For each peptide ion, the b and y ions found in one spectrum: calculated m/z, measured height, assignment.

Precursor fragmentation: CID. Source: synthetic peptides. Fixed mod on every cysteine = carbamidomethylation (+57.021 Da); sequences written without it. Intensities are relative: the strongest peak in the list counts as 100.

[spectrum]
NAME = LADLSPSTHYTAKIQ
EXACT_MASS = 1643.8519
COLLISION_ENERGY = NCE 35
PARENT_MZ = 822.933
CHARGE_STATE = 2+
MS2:
(260.160, 4) = y2+
(300.155, 6) = b3+
(388.255, 8) = y3+
(413.239, 3) = b4+
(430.735, 2) = y7++
(459.293, 2) = y4+
(500.271, 10) = b5+
(524.775, 1) = y9++
(543.267, 1) = b10++
(560.340, 7) = y5+
(573.301, 16) = y10++
(593.791, 1) = b11++
(597.324, 4) = b6+
(616.817, 9) = y11++
(629.309, 3) = b12++
(673.359, 25) = y12++
(684.356, 4) = b7+
(693.357, 18) = b13++
(723.404, 8) = y6+
(730.873, 21) = y13++
(749.899, 100) = b14++
(766.391, 19) = y14++
(785.404, 13) = b8+
(860.462, 5) = y7+
(922.463, 4) = b9+
(961.510, 5) = y8+
(1048.542, 2) = y9+
(1085.526, 10) = b10+
(1145.595, 44) = y10+
(1186.574, 7) = b11+
(1232.627, 15) = y11+
(1257.611, 17) = b12+
(1345.711, 2) = y12+
(1385.706, 15) = b13+
(1460.738, 1) = y13+

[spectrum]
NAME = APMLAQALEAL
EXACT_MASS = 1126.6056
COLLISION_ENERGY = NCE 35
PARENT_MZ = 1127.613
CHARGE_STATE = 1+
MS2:
(413.222, 5) = b4+
(484.259, 4) = b5+
(612.317, 14) = b6+
(644.361, 3) = y6+
(683.354, 17) = b7+
(715.398, 2) = y7+
(796.439, 29) = b8+
(828.483, 2) = y8+
(925.481, 79) = b9+
(996.518, 100) = b10+

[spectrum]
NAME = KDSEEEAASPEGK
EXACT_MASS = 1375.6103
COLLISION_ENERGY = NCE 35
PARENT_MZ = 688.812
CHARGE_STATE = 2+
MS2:
(204.134, 19) = y2+
(244.129, 11) = b2+
(294.653, 2) = y6++
(330.172, 3) = y7++
(331.161, 3) = b3+
(333.177, 6) = y3+
(359.648, 1) = b6++
(394.693, 7) = y8++
(395.167, 3) = b7++
(430.230, 91) = y4+
(459.214, 4) = y9++
(460.204, 17) = b4+
(474.201, 5) = b9++
(517.262, 80) = y5+
(522.728, 1) = b10++
(523.735, 2) = y10++
(567.251, 4) = y11++
(587.249, 5) = b11++
(588.299, 46) = y6+
(589.246, 29) = b5+
(615.760, 8) = b12++
(624.765, 8) = y12++
(659.336, 67) = y7+
(718.289, 24) = b6+
(788.378, 41) = y8+
(789.326, 41) = b7+
(860.363, 54) = b8+
(917.421, 41) = y9+
(947.395, 84) = b9+
(1044.448, 6) = b10+
(1046.464, 16) = y10+
(1133.496, 63) = y11+
(1173.491, 62) = b11+
(1230.512, 21) = b12+
(1248.523, 100) = y12+

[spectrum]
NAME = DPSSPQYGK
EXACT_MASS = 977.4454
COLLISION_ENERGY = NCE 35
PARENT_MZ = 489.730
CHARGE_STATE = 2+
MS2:
(147.113, 5) = y1+
(204.134, 8) = y2+
(213.087, 36) = b2+
(296.658, 16) = y5++
(300.119, 23) = b3+
(367.198, 18) = y3+
(383.690, 17) = y7++
(387.151, 21) = b4+
(432.217, 47) = y8++
(484.204, 18) = b5+
(495.256, 2) = y4+
(592.309, 100) = y5+
(612.262, 11) = b6+
(679.341, 41) = y6+
(766.373, 45) = y7+
(775.326, 11) = b7+
(832.347, 4) = b8+

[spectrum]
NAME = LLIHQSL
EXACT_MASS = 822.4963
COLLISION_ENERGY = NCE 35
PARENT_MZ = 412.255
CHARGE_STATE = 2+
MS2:
(132.102, 8) = y1+
(219.134, 22) = y2+
(227.175, 39) = b2+
(299.171, 2) = y5++
(303.192, 30) = b5++
(340.259, 6) = b3+
(347.193, 67) = y3+
(355.713, 15) = y6++
(477.318, 3) = b4+
(484.251, 14) = y4+
(597.336, 100) = y5+
(605.377, 37) = b5+
(692.409, 22) = b6+
(710.420, 10) = y6+

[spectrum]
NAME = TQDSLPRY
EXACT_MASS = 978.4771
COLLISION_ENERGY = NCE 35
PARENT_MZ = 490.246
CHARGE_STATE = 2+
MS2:
(182.081, 5) = y1+
(230.114, 37) = b2+
(338.182, 3) = y2+
(345.140, 13) = b3+
(399.709, 9) = b7++
(432.173, 4) = b4+
(435.235, 48) = y3+
(439.722, 4) = y7++
(545.257, 11) = b5+
(548.319, 10) = y4+
(635.351, 22) = y5+
(750.378, 100) = y6+
(798.410, 5) = b7+

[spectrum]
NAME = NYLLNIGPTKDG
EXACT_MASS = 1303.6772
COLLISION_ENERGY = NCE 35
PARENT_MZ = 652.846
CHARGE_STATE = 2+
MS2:
(191.066, 2) = y2+
(278.114, 14) = b2+
(319.161, 10) = y3+
(391.198, 22) = b3+
(420.209, 2) = y4+
(504.282, 30) = b4+
(514.293, 6) = y10++
(517.262, 56) = y5+
(557.816, 6) = b10++
(574.283, 100) = y6+
(595.824, 13) = y11++
(615.330, 52) = b11++
(618.325, 9) = b5+
(687.367, 26) = y7+
(731.409, 39) = b6+
(788.430, 23) = b7+
(801.410, 62) = y8+
(914.494, 51) = y9+
(986.531, 10) = b9+
(1027.578, 13) = y10+
(1114.625, 17) = b10+